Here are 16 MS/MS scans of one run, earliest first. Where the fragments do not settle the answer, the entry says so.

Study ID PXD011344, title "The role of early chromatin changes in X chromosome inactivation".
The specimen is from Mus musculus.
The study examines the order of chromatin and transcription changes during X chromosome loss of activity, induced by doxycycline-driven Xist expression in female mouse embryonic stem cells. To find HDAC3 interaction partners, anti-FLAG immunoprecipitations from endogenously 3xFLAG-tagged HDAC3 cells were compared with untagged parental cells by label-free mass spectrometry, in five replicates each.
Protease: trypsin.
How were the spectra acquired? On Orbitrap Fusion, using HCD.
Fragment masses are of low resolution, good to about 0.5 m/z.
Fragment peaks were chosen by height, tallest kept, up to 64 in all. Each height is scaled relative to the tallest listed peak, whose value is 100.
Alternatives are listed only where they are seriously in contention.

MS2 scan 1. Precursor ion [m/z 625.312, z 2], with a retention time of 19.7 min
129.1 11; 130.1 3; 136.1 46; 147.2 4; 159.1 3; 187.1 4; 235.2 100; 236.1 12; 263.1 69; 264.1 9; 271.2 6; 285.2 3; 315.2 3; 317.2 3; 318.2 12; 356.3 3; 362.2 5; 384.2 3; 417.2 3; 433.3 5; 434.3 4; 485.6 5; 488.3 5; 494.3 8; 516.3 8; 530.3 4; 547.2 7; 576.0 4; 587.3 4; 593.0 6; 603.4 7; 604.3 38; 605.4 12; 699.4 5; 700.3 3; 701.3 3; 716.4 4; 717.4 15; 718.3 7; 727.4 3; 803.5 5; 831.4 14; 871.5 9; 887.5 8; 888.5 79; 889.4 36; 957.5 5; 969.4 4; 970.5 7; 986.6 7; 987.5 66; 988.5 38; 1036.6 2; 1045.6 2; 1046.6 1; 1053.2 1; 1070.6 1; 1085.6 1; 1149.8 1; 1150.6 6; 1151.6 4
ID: VYEDPNR[Methyl]QSK
Reliability: tentative, 55%
Other candidates: something unlisted (tentative, 45%)
Explained peaks: y1 = 147.2; y3 = 362.2; y8 = 987.5; y8 2+ = 494.3; y9 = 1150.6; y9 2+ = 576.0; b2 = 263.1; b5 = 604.3; b6 = 718.3; b7 = 888.5; y1-H2O = 129.1; y8-H2O = 969.4; y8-NH3 = 970.5; b5-NH3 = 587.3; b6-NH3 = 701.3; b7-NH3 = 871.5; b9-H2O = 1085.6; a2 = 235.2; Imm-Y = 136.1; b5 M+1 = 605.4; b7 M+1 = 889.4; y8 M+1 = 988.5; y9 M+1 = 1151.6

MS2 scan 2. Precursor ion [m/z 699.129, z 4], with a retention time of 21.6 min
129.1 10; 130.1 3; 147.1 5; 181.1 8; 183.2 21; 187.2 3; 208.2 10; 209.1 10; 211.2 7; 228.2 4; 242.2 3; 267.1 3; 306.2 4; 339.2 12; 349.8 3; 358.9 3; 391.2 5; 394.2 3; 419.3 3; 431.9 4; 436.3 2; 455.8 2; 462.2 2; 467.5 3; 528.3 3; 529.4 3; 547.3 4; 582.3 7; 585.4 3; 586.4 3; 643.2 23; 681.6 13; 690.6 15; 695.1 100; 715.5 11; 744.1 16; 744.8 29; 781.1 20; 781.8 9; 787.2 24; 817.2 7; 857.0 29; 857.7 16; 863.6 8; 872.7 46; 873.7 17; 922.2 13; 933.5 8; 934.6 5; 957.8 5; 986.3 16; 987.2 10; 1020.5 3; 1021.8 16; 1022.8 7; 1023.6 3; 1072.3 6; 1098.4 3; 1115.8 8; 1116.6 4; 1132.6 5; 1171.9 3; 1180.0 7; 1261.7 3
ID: QPPIQSTAGAVPVRNEKGEISMEKVK
Reliability: fairly confident, 90%
Other candidates: none found
Explained peaks: y1 = 147.1; y9 = 1020.5; y15 2+ = 872.7; y16 2+ = 922.2; y17 2+ = 957.8; y18 2+ = 986.3; y19 2+ = 1021.8; y19 3+ = 681.6; y21 2+ = 1115.8; y21 3+ = 744.1; y22 2+ = 1180.0; y24 3+ = 857.0; b4 = 436.3; y1-H2O = 129.1; y2-H2O = 228.2; b2-H2O = 208.2; b2-NH3 = 209.1; b3-NH3 = 306.2; b4-NH3 = 419.3; b5-NH3 = 547.3; b10-H2O = 933.5; precursor-H2O 4+ = 695.1; b10-H2O M+1 = 934.6

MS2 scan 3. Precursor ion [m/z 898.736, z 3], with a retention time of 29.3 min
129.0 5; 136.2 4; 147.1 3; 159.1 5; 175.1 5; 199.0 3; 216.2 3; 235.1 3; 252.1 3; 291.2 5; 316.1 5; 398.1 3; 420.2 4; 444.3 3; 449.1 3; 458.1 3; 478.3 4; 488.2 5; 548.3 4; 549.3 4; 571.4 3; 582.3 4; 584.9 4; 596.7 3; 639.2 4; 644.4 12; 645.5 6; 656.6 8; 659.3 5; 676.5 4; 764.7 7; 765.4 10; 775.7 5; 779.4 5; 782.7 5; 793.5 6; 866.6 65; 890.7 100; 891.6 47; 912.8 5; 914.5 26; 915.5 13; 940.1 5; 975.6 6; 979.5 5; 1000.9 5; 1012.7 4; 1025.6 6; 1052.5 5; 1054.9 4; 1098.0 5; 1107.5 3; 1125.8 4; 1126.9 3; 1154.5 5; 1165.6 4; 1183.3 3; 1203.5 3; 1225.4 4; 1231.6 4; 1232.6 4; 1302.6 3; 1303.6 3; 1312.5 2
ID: no reliable match

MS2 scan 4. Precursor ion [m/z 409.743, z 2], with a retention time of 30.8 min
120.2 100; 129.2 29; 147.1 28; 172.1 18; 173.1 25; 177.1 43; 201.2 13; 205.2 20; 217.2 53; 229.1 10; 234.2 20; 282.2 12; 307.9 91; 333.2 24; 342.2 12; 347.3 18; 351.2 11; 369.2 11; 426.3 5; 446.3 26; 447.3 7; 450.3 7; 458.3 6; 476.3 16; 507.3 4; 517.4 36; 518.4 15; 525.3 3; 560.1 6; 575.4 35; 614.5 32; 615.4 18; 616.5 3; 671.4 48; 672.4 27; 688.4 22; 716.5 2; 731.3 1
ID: FGPALSVK
Reliability: fairly confident, 90%
Other candidates: none found
Explained peaks: y1 = 147.1; y3 = 333.2; y4 = 446.3; y5 = 517.4; y6 = 614.5; y6 2+ = 307.9; y7 = 671.4; b2 = 205.2; b7 = 672.4; y1-H2O = 129.2; y2-NH3 = 229.1; a2 = 177.1; a5 = 458.3; y4 M+1 = 447.3; y5 M+1 = 518.4

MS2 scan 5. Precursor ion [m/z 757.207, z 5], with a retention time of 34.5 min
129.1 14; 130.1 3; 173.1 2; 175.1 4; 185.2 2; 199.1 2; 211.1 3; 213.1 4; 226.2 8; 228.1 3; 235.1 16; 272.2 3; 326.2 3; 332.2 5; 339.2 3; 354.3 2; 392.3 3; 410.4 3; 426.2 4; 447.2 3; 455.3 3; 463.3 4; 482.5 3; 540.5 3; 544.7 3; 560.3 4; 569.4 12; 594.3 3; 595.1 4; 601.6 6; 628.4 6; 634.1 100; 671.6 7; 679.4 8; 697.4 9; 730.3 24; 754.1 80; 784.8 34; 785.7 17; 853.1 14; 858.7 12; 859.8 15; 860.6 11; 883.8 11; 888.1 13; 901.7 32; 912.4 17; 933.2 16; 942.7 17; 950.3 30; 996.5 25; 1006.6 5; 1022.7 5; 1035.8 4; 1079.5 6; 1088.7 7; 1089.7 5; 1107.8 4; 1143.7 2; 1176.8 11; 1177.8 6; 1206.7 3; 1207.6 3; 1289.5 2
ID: HPDIYAVPIKAPKPDAGLPPHMSSRPPEPQKAPSR
Reliability: confident, 99%
Other candidates: none found
Explained peaks: y1 = 175.1; y7 2+ = 392.3; y8 = 912.4; y15 2+ = 853.1; y16 2+ = 901.7; y17 2+ = 950.3; y17 3+ = 634.1; y22 2+ = 1176.8; y24 2+ = 1289.5; y24 3+ = 859.8; y25 3+ = 883.8; y28 3+ = 996.5; b2 = 235.1; b4 = 463.3; b6 = 697.4; b8 2+ = 447.2; b18 2+ = 942.7; y10-H2O = 1088.7; b3-H2O = 332.2; b6-H2O = 679.4; y22 3+ or y14 2+ = 784.8

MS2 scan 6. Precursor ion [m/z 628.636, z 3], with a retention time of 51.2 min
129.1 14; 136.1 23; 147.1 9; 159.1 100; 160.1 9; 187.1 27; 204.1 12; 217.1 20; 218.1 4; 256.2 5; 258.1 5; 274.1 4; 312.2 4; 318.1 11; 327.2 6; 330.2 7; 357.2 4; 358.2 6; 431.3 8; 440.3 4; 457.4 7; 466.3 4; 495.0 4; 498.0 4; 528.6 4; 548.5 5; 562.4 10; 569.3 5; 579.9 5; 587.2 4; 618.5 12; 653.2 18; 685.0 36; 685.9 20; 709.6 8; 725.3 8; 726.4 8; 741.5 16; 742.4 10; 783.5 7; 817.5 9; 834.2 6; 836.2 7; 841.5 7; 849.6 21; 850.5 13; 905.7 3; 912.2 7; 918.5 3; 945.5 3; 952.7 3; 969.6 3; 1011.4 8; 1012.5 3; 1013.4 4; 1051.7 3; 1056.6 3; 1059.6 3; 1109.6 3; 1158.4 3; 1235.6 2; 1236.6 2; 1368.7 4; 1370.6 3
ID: not identified

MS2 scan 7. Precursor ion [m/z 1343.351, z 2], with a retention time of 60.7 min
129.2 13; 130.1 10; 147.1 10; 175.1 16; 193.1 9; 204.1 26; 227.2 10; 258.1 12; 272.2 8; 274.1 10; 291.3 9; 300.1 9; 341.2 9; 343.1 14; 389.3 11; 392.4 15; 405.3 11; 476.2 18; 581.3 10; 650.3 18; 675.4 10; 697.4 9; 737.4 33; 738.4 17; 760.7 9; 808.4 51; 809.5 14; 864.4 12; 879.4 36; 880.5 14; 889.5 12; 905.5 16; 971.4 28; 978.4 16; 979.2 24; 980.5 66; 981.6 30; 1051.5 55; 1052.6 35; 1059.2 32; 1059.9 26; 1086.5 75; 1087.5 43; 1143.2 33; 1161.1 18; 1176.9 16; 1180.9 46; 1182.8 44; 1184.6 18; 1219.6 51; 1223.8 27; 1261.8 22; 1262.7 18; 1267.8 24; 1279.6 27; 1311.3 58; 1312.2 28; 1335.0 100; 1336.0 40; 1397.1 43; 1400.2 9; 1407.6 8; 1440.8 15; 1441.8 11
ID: not identified

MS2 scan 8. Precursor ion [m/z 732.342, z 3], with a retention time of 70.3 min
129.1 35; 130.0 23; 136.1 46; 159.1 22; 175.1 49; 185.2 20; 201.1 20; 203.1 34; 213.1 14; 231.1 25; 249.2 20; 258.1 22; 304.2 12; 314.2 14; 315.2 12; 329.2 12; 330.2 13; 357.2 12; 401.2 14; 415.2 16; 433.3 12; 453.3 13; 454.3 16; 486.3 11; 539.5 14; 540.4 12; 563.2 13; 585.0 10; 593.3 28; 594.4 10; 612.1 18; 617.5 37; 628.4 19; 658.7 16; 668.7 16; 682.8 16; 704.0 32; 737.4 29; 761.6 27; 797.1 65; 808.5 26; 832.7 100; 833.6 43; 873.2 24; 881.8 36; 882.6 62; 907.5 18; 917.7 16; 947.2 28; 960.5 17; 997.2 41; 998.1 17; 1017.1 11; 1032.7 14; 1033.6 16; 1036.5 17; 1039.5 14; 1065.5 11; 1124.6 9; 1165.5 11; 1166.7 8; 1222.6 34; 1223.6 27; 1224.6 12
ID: unidentified

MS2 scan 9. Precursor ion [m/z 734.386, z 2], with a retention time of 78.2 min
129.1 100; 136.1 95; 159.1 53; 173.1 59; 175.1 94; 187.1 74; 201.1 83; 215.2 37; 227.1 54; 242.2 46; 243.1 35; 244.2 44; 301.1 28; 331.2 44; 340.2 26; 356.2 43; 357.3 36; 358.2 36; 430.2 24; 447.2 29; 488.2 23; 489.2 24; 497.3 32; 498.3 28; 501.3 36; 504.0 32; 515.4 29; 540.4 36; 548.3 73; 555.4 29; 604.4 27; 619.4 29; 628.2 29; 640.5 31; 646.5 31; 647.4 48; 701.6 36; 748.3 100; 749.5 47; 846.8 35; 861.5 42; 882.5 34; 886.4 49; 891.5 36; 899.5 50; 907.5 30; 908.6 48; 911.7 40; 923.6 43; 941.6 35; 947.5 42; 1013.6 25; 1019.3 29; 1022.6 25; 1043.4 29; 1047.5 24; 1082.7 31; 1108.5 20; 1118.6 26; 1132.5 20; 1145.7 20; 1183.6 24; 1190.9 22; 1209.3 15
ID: unassigned

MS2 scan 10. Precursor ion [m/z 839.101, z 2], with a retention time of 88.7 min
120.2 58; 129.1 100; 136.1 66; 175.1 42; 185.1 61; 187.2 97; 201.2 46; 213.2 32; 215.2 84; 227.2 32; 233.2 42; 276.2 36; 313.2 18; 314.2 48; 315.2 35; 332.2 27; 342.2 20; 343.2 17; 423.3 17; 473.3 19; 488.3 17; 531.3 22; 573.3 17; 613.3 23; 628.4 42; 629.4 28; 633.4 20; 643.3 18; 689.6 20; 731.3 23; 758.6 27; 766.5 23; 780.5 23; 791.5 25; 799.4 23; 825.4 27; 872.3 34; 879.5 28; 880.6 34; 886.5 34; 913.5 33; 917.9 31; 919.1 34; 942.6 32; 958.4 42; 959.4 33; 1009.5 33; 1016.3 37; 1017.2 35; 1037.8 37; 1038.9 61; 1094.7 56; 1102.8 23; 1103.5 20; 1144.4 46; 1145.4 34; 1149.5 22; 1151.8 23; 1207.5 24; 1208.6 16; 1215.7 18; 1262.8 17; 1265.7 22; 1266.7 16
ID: unassigned

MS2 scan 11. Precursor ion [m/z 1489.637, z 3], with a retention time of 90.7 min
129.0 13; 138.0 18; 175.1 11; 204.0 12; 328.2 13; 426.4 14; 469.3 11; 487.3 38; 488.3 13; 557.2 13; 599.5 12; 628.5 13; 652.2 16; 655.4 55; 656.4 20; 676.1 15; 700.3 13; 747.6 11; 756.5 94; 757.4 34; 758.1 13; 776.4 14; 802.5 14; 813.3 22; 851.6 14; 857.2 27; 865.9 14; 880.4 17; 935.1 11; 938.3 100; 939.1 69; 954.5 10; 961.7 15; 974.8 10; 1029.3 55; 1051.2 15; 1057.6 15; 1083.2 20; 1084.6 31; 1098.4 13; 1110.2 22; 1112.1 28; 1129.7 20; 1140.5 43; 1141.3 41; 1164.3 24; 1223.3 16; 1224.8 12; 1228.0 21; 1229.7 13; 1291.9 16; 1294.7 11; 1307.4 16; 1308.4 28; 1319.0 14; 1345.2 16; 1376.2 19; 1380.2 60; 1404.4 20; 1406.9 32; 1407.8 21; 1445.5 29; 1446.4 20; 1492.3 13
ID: none found

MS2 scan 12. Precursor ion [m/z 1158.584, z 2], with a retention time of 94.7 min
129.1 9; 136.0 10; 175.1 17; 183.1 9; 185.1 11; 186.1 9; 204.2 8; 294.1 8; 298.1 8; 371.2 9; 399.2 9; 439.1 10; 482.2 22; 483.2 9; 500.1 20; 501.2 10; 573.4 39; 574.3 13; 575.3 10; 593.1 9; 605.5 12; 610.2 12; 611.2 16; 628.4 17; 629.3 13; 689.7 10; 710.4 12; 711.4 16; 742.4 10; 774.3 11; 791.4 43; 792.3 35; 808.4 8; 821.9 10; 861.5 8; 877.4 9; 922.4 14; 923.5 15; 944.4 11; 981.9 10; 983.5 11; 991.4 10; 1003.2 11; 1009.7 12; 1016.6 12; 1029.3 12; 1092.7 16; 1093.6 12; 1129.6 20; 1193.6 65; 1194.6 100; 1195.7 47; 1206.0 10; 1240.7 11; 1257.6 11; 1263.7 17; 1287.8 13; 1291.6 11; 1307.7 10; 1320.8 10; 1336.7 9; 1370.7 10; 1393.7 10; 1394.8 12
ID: unassigned

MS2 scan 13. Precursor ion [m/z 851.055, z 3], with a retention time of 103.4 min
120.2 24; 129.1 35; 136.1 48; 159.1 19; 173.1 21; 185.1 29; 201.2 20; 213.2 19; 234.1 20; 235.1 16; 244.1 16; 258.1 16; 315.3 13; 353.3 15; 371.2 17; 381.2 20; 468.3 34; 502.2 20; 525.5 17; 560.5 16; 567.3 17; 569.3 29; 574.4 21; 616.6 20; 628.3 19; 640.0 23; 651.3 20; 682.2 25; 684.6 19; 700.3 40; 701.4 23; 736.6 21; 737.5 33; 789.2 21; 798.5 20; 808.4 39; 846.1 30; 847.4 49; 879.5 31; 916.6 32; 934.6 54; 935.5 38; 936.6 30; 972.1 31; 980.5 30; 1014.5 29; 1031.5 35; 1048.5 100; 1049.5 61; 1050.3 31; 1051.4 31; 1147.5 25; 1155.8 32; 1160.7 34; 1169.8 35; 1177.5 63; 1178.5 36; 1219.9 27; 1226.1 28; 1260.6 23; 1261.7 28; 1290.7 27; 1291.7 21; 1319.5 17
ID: no confident match

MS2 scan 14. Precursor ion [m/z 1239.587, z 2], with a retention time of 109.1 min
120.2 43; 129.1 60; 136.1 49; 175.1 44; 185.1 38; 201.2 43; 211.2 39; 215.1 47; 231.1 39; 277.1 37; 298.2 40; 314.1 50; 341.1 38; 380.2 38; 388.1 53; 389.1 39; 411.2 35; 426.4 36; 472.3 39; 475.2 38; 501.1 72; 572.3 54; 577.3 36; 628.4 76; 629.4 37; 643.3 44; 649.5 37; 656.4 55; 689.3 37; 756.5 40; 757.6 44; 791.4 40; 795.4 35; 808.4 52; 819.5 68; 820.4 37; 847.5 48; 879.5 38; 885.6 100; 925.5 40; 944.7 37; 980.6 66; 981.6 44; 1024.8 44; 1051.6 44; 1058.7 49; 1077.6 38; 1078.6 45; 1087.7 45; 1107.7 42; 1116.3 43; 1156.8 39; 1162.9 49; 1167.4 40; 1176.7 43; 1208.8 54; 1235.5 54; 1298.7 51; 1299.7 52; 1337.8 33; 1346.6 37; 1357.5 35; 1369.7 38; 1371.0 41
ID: no confident match

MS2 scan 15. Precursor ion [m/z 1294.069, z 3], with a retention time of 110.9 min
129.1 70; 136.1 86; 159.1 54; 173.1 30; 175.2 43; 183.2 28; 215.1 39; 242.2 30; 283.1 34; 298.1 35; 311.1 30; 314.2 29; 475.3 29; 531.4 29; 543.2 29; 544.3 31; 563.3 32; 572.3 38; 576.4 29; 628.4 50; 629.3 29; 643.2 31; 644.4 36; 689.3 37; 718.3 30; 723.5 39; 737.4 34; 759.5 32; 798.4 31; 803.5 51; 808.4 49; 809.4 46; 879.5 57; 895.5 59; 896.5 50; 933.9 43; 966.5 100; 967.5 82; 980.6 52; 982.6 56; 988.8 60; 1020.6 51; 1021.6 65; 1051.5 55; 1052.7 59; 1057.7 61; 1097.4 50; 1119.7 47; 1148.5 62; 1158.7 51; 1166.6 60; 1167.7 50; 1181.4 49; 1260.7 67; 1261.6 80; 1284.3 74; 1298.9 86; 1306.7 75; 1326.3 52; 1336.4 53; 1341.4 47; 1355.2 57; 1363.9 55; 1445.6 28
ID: no peptide assigned

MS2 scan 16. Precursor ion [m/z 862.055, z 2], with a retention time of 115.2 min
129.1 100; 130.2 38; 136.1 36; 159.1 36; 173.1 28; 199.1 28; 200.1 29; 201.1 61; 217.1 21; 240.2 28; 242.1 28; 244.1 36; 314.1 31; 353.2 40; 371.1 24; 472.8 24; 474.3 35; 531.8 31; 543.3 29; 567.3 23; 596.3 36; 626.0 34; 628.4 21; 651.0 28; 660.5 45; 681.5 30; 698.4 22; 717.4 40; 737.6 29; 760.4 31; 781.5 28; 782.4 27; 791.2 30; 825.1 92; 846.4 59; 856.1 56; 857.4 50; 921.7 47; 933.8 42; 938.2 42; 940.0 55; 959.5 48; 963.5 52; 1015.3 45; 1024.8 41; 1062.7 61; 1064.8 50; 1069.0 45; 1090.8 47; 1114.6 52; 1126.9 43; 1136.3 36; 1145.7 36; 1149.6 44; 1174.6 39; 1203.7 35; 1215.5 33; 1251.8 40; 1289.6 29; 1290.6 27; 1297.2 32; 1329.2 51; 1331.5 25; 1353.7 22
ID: unassigned